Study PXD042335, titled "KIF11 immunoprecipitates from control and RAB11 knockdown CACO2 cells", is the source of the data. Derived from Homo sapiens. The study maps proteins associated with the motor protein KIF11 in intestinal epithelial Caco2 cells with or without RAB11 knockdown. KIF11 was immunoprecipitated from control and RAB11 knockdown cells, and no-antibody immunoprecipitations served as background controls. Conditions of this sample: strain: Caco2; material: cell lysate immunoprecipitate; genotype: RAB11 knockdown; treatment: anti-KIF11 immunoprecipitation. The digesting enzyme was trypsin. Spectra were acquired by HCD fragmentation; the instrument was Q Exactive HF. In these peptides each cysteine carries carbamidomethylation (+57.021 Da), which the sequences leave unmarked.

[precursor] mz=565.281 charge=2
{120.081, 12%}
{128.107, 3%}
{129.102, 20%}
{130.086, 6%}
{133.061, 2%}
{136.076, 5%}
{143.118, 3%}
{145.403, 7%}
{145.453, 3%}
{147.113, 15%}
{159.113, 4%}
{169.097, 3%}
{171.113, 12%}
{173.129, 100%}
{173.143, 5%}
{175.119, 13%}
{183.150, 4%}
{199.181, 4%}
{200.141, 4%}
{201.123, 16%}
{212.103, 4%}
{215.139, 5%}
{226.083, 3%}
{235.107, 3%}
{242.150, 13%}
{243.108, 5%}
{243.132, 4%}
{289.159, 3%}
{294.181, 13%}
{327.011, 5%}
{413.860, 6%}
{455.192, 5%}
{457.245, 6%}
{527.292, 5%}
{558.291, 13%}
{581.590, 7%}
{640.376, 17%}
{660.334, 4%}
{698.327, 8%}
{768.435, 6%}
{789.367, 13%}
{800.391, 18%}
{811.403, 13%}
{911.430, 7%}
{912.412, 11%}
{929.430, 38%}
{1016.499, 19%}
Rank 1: SLENQTYFK
Estimated confidence: near certain, 99%
Mods: none | Calculated monoisotopic mass: 1128.5451 Da | Cleavages seen: 6 of 8 | Source protein: A-kinase anchor protein 9 (AKAP9, Q99996) | Protein positions: 2476-2484 | Taxon: Homo sapiens | Observed mass: 1128.547 Da | Residues whose order the peaks leave open: S1-L2, N4-Q5
Peaks accounted for: 120.08 = imm(F) | 129.10 = y1-H2O | 130.09 = y1-NH3 | 136.08 = imm(Y) | 147.11 = y1 | 173.13 = a2 | 201.12 = b2 | 215.14 = LE-CO internal | 243.11 = NQ internal | 243.13 = LE internal | 294.18 = y2 | 457.25 = y3 | 558.29 = y4 | 800.39 = y6 | 911.43 = y7-H2O | 912.41 = y7-NH3 | 929.43 = y7